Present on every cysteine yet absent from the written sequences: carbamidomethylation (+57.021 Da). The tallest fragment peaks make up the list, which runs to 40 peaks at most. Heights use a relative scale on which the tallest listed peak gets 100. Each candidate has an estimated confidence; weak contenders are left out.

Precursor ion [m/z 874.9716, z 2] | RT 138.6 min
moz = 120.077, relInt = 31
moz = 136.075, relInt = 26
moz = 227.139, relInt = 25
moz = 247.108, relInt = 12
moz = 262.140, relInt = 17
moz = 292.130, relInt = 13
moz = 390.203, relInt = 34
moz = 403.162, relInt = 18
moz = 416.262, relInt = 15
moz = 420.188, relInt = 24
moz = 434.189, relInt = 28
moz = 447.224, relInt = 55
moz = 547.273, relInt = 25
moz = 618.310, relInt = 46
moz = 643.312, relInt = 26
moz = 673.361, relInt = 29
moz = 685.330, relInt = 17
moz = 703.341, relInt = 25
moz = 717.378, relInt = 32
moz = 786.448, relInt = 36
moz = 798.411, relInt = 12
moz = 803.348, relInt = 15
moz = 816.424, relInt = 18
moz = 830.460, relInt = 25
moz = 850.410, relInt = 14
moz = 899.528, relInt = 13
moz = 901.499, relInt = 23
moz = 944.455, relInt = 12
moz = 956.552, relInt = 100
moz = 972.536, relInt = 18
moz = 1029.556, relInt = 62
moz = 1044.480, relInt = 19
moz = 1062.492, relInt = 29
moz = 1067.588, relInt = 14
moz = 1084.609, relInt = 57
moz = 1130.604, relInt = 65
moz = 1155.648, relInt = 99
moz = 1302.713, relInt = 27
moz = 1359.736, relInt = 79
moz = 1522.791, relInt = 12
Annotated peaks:
956.55: y9
1155.65: y11
1359.74: y13
1084.61: y10
447.22: b4
786.45: y7
390.20: b3
673.36: y6
1302.71: y12
136.08: imm Y
227.14: b2
416.26: y4
1067.59: y10-NH3
850.41: b8
899.53: y8
1522.79: y14
Peptide call: (+42.01)-ALYGFAQGLIQEAGIR [0.99]
Modified residues: acetylation on the N-terminus
Chemical formula: C80H125N21O23
Theoretical neutral mass: 1747.9257 Da
Bond coverage: 10 of 15
Neutral mass: 1747.929 Da
Residues the ladder does not order: A1-L2, Q11-E12, A13-R16

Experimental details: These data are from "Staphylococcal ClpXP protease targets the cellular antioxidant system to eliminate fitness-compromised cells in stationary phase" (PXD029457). The sample under study is from Staphylococcus aureus. Proteolytic enzyme: trypsin. The mass spectrometer was Orbitrap Fusion Lumos.